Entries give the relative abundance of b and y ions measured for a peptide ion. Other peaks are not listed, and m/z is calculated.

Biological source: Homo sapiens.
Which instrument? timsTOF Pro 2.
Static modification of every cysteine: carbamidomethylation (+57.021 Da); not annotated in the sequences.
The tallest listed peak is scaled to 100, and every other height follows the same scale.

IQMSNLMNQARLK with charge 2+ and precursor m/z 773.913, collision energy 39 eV
242.150 : 100 b2
373.190 : 80 b3
416.298 : 31 y3
487.335 : 77 y4
574.265 : 54 b5
615.394 : 53 y5
687.349 : 63 b6
729.437 : 15 y6
860.477 : 51 y7
973.561 : 45 y8
1060.491 : 63 b9
1087.604 : 41 y9
1174.636 : 85 y10
1305.677 : 38 y11
1400.714 : 34 b12

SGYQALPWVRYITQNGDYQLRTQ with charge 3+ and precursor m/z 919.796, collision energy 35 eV
404.225 : 12 y3
436.183 : 58 b4
462.233 : 62 y7++
507.220 : 97 b5
517.309 : 51 y4
579.806 : 56 b10++
611.794 : 70 y10++
620.304 : 93 b6
645.368 : 23 y5
661.338 : 84 b11++
662.318 : 62 y11++
717.357 : 55 b7
717.880 : 67 b12++
718.860 : 73 y12++
768.404 : 7 b13++
808.431 : 35 y6
832.433 : 44 b14++
878.442 : 79 y14++
889.455 : 100 b15++
903.436 : 27 b8
917.965 : 99 b16++
923.458 : 36 y7
980.480 : 42 y8
1002.504 : 44 b9
1021.016 : 32 y16++
1057.010 : 39 b18++
1069.542 : 81 y17++
1094.522 : 26 y9
1121.040 : 40 b19++
1126.085 : 51 y18++
1158.605 : 13 b10
1161.603 : 61 y19++
1222.581 : 39 y10
1225.632 : 38 y20++
1255.632 : 41 b21++
1306.156 : 71 b22++
1307.164 : 39 y21++
1321.669 : 26 b11
1323.629 : 61 y11
1434.753 : 29 b12
1663.859 : 25 b14

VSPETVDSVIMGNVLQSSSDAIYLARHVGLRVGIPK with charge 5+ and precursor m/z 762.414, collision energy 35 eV
514.251 : 61 b5
613.319 : 49 b6
789.983 : 51 y14++
815.378 : 33 b8
914.447 : 46 b9
939.557 : 53 y17++
1026.589 : 76 y19++
1027.531 : 47 b10
1070.105 : 36 y20++
1075.673 : 30 y10
1134.135 : 100 y21++
1190.677 : 53 y22++
1329.635 : 27 b13
1497.339 : 5 y28++
1541.788 : 43 b15

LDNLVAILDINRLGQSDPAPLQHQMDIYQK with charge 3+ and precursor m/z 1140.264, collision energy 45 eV
343.161 : 76 b3
456.245 : 53 b4
551.319 : 100 y4
555.314 : 63 b5
626.351 : 100 b6
700.853 : 76 y11++
784.898 : 96 y13++
925.445 : 99 y7
949.957 : 75 y16++
978.468 : 68 y17++
1062.504 : 36 y8
1170.082 : 80 y20++
1350.774 : 33 b12
1432.740 : 69 y25++
1434.737 : 95 b26++
1463.858 : 44 b13
1482.274 : 61 y26++
1572.811 : 7 b28++

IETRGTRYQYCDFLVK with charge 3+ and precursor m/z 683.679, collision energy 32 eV
246.181 : 78 y2
489.262 : 74 b8++
506.334 : 62 y4
772.352 : 85 b12++
845.886 : 77 b13++
902.428 : 80 b14++
903.951 : 100 y14++
944.455 : 33 y7
951.962 : 74 b15++

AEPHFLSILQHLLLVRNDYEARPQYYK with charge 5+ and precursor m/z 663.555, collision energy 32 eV
349.679 : 81 y5++
435.199 : 66 b4
463.248 : 99 y7++
601.298 : 18 y4
609.301 : 93 y9++
693.880 : 83 b12++
695.351 : 58 b6
698.351 : 73 y5
750.422 : 100 b13++
782.383 : 27 b7
854.452 : 36 y6
895.467 : 78 b8
907.963 : 48 y14++
925.489 : 53 y7
964.505 : 81 y15++
1008.551 : 29 b9
1021.047 : 76 y16++
1089.576 : 88 y17++
1136.610 : 41 b10
1153.606 : 91 y18++
1210.148 : 99 y19++

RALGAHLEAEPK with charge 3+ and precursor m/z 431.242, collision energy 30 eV
244.166 : 29 y2
303.677 : 51 b6++
341.230 : 31 b3
360.219 : 35 b7++
398.251 : 31 b4
412.219 : 6 y7++
424.741 : 76 b8++
444.245 : 16 y4
460.259 : 31 b9++
469.288 : 100 b5
524.780 : 41 b10++
573.288 : 20 y5
573.307 : 18 b11++
606.347 : 22 b6
686.372 : 40 y6
719.431 : 20 b7
823.431 : 28 y7
848.474 : 18 b8
919.511 : 13 b9
951.489 : 13 y9